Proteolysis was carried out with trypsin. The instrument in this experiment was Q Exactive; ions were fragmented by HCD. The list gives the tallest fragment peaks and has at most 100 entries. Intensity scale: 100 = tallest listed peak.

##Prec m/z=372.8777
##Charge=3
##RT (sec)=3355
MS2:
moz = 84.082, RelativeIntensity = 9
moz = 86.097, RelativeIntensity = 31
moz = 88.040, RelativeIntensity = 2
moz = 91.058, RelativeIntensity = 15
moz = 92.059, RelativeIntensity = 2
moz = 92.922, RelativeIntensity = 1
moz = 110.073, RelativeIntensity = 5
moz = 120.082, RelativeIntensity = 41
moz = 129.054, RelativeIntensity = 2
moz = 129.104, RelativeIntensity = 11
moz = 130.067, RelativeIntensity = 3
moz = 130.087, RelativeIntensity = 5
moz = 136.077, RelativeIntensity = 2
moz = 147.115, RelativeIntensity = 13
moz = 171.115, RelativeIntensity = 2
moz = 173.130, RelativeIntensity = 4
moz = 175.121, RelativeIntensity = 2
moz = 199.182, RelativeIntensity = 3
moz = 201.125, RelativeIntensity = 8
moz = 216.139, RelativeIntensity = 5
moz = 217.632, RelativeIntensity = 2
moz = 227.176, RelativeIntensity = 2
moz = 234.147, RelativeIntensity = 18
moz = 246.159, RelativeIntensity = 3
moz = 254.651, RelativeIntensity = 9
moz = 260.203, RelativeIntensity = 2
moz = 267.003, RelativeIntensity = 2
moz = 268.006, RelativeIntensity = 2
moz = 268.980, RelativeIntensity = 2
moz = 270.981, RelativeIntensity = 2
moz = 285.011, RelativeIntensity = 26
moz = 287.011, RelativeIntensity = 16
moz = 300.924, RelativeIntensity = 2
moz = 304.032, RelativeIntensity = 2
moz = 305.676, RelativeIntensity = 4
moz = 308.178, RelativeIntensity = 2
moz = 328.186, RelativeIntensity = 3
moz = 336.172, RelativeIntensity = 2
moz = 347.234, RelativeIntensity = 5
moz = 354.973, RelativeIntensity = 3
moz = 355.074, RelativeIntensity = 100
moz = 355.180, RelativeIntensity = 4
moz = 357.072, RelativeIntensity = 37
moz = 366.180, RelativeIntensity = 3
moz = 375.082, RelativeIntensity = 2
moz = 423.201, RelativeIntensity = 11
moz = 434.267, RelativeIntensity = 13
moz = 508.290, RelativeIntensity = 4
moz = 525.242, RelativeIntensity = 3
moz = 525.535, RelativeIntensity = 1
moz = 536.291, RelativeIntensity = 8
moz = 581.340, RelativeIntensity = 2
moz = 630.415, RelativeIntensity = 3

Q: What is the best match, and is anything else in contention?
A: DIHGLFSLSK 99%

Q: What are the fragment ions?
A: 84.08 imm K-NH3; 86.10 imm L/I; 88.04 a(1); 110.07 imm H; 120.08 imm F; 129.10 y(1)-H2O; 130.09 y(1)-NH3; 147.12 y(1); 201.13 a(2); 216.14 y(2)-H2O; 217.63 y(4)²⁺; 234.15 y(2); 308.18 internal-IHG; 347.23 y(3); 366.18 b(3); 423.20 b(4); 434.27 y(4); 536.29 b(5); 581.34 y(5)

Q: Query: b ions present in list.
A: b3, b4 and b5.

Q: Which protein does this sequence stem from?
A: Eukaryotic translation initiation factor 3 subunit A (EIF3A, Q14152), residues 255 to 264.

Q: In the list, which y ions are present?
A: y1, y2, y3, y4 and y5.